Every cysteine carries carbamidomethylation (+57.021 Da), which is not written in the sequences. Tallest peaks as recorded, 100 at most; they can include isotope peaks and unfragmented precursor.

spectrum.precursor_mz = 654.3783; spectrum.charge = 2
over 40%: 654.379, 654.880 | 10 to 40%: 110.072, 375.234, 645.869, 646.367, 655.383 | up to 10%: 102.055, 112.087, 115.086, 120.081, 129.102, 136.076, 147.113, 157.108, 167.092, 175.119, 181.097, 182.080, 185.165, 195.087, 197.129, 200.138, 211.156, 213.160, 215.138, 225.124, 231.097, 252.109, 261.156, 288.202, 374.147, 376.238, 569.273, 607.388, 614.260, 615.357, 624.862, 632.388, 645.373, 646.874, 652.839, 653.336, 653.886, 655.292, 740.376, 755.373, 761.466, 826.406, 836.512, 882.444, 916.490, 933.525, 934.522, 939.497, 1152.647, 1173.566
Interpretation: RVLIAAHGN(deam)SLR
Certainty: low
Next best: RVIIAAHGN(deam)SLR - low
Precursor neutral mass: 1306.742 Da
Fragment matches, assuming the first:
  110.072 immonium H
  112.087 immonium R-NH3
  157.108 y1-H2O
  167.092 HG-CO internal
  175.119 y1
  185.165 VL-CO internal
  195.087 HG internal
  213.160 VL internal
  288.202 y2
  375.234 y3
  376.238 y3 M+1
  607.388 b6-NH3
  645.373 p-H2O^2
  645.869 p-NH3^2
  646.367 p-NH3^2 M+1
  646.874 p-NH3^2 M+2
  654.379 p^2
  654.880 p^2 M+1
  655.383 p^2 M+2
  755.373 y7
  761.466 b7
  826.406 y8
  916.490 b9-NH3
  933.525 b9
  934.522 b9 M+1
  939.497 y9

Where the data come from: The specimen is from Homo sapiens. The study asks how PGAM1 activity is upregulated in tumour cells and shows that PKM2 acts as a histidine kinase that phosphorylates PGAM1 at H11, which requires prior Src-mediated Y119 phosphorylation. Proteolysis: trypsin. Instrument: Q Exactive HF; fragmentation: HCD.